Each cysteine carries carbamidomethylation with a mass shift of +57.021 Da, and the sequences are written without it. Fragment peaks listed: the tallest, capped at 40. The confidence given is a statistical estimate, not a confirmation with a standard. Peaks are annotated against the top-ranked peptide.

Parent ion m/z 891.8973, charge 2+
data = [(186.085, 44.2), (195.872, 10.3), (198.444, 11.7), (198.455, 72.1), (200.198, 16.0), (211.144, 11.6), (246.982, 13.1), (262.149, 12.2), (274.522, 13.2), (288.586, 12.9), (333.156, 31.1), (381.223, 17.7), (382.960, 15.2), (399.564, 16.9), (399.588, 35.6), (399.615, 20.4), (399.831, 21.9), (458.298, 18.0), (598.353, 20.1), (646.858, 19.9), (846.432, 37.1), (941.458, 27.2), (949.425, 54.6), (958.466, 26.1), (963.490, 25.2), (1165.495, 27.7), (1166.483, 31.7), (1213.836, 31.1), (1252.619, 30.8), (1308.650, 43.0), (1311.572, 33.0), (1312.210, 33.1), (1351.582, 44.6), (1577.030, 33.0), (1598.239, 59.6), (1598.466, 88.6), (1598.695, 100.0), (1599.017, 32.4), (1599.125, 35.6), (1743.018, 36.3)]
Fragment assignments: y2 = 262.149, y9 = 949.425, y11 = 1165.495, y12 = 1351.582, b2 = 186.085, b3 = 333.156
Sequences that fit:
#1 GQFVWTDGN[+0.9840]DAESISR, probability 0.65
#2 something else, probability 0.35
Measured neutral mass: 1781.780 Da

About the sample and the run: Sample species: Schistosoma mansoni. Conditions of this sample: material: esophageal fragment of adult worm; time: adult, 45 days after mouse infection. Digestion enzyme: trypsin. Acquired on Q Exactive HF.